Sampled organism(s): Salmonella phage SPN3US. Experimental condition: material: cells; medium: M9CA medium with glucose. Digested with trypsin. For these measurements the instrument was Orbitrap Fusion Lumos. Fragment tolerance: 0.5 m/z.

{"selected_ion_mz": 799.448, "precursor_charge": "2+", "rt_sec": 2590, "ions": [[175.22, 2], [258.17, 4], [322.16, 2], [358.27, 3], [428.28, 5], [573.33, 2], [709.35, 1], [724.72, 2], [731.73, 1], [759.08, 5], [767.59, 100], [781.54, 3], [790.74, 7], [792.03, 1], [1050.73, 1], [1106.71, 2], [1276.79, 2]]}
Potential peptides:
#1 LASRPLAVNKPEM[Oxidation]R	high, 90%
Formula: C68H120N22O20S; Calculated mass: 1596.8770 Da; Cleavages seen: 4 of 13; Observed mass: 1596.881 Da
Fragment matches: 175.22 y1, 322.16 y2, 428.28 b4, 1050.73 b10, 1276.79 b12